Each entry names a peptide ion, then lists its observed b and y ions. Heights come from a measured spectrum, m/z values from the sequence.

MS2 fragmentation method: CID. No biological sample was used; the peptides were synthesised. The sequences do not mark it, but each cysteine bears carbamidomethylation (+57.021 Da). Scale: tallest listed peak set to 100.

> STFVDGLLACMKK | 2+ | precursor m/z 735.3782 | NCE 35
275.208 / 4 = y2 | 336.155 / 13 = b3 | 406.248 / 8 = y3 | 432.246 / 4 = y7²⁺ | 435.224 / 8 = b4 | 460.756 / 8 = y8²⁺ | 518.270 / 12 = y9²⁺ | 550.251 / 18 = b5
566.279 / 29 = y4 | 607.272 / 10 = b6 | 637.316 / 46 = y5 | 641.338 / 73 = y11²⁺ | 662.325 / 13 = b12²⁺ | 691.862 / 27 = y12²⁺ | 720.356 / 19 = b7 | 750.400 / 41 = y6
833.440 / 7 = b8 | 863.484 / 12 = y7 | 904.477 / 6 = b9 | 920.506 / 100 = y8 | 1035.533 / 77 = y9 | 1064.508 / 6 = b10 | 1134.601 / 27 = y10 | 1195.549 / 5 = b11
1281.669 / 9 = y11 | 1323.644 / 7 = b12

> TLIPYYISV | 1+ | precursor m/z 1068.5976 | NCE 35
328.223 / 1 = b3 | 425.276 / 2 = b4 | 481.266 / 2 = y4 | 588.339 / 3 = b5 | 644.329 / 1 = y5 | 741.382 / 100 = y6 | 751.403 / 54 = b6 | 854.466 / 10 = y7
864.487 / 57 = b7 | 951.519 / 15 = b8

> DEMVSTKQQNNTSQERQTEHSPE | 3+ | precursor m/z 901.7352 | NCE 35
299.627 / 2 = y5²⁺ | 332.145 / 21 = y3 | 350.151 / 1 = y6²⁺ | 376.117 / 48 = b3 | 396.184 / 1 = b7²⁺ | 414.180 / 1 = y7²⁺ | 460.213 / 1 = b8²⁺ | 469.204 / 16 = y4
475.186 / 21 = b4 | 492.231 / 7 = y8²⁺ | 524.242 / 1 = b9²⁺ | 556.752 / 2 = y9²⁺ | 562.218 / 7 = b5 | 581.264 / 2 = b10²⁺ | 598.247 / 3 = y5 | 638.285 / 1 = b11²⁺
663.265 / 10 = b6 | 664.297 / 10 = y11²⁺ | 688.809 / 5 = b12²⁺ | 699.294 / 6 = y6 | 714.821 / 7 = y12²⁺ | 732.325 / 9 = b13²⁺ | 771.843 / 39 = y13²⁺ | 796.354 / 3 = b14²⁺
827.353 / 7 = y7 | 828.864 / 23 = y14²⁺ | 919.419 / 13 = b8 | 983.454 / 13 = y8 | 1020.970 / 57 = y17²⁺ | 1047.478 / 9 = b9 | 1112.497 / 7 = y9 | 1118.001 / 100 = b19²⁺
1161.521 / 6 = b10 | 1164.544 / 78 = y20²⁺ | 1230.046 / 5 = b21²⁺ | 1240.555 / 3 = y10 | 1275.563 / 3 = b11 | 1278.573 / 1 = b22²⁺ | 1294.586 / 1 = y22²⁺ | 1327.587 / 5 = y11
1376.611 / 1 = b12 | 1428.635 / 4 = y12 | 1463.643 / 1 = b13 | 1542.678 / 2 = y13 | 1591.702 / 1 = b14 | 1656.721 / 1 = y14 | 1720.744 / 3 = b15 | 1784.779 / 1 = y15
1876.845 / 1 = b16 | 1912.838 / 1 = y16

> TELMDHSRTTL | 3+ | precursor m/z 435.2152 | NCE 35
132.102 / 1 = y1 | 231.098 / 11 = b2 | 233.150 / 1 = y2 | 289.169 / 1 = y5²⁺ | 334.197 / 1 = y3 | 344.182 / 1 = b3 | 357.698 / 2 = y6²⁺ | 364.158 / 1 = b6²⁺
407.674 / 1 = b7²⁺ | 415.212 / 3 = y7²⁺ | 475.222 / 1 = b4 | 480.732 / 8 = y8²⁺ | 485.724 / 6 = b8²⁺ | 490.298 / 1 = y4 | 537.274 / 100 = y9²⁺ | 577.330 / 2 = y5
586.772 / 1 = b10²⁺ | 590.249 / 1 = b5 | 601.795 / 12 = y10²⁺ | 714.389 / 1 = y6 | 727.308 / 1 = b6 | 814.340 / 1 = b7 | 829.416 / 1 = y7 | 960.457 / 1 = y8
970.441 / 1 = b8

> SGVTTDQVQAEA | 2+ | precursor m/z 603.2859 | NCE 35
219.098 / 10 = y2 | 244.129 / 9 = b3 | 290.135 / 24 = y3 | 345.177 / 19 = b4 | 418.193 / 52 = y4 | 446.225 / 28 = b5 | 517.262 / 39 = y5 | 561.251 / 20 = b6
645.320 / 29 = y6 | 689.310 / 37 = b7 | 760.347 / 29 = y7 | 788.378 / 97 = b8 | 861.395 / 23 = y8 | 916.437 / 100 = b9 | 962.443 / 19 = y9 | 987.474 / 64 = b10
1061.511 / 1 = y10 | 1116.517 / 6 = b11 | 1118.532 / 1 = y11

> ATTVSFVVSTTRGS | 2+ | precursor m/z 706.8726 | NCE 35
274.140 / 8 = b3 | 319.172 / 8 = y3 | 354.188 / 2 = y7²⁺ | 373.208 / 15 = b4 | 420.220 / 18 = y4 | 460.240 / 21 = b5 | 477.256 / 13 = y9²⁺ | 521.268 / 29 = y5
570.306 / 18 = y11²⁺ | 607.309 / 94 = b6 | 608.300 / 100 = y6 | 620.830 / 39 = y12²⁺ | 625.841 / 79 = b12²⁺ | 671.354 / 50 = y13²⁺ | 805.445 / 23 = b8 | 806.437 / 87 = y8
892.477 / 12 = b9 | 953.505 / 84 = y9 | 993.525 / 9 = b10 | 1040.537 / 64 = y10 | 1094.573 / 4 = b11 | 1139.605 / 8 = y11 | 1240.653 / 2 = y12 | 1250.674 / 1 = b12
1307.695 / 2 = b13 | 1341.701 / 1 = y13

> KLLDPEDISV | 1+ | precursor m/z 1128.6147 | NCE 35
318.202 / 1 = y3 | 355.270 / 2 = b3 | 433.229 / 1 = y4 | 470.297 / 35 = b4 | 562.272 / 1 = y5 | 567.350 / 1 = b5 | 659.325 / 84 = y6 | 696.393 / 15 = b6
774.352 / 5 = y7 | 811.420 / 53 = b7 | 887.436 / 2 = y8 | 924.504 / 100 = b8 | 1000.520 / 2 = y9 | 1011.536 / 29 = b9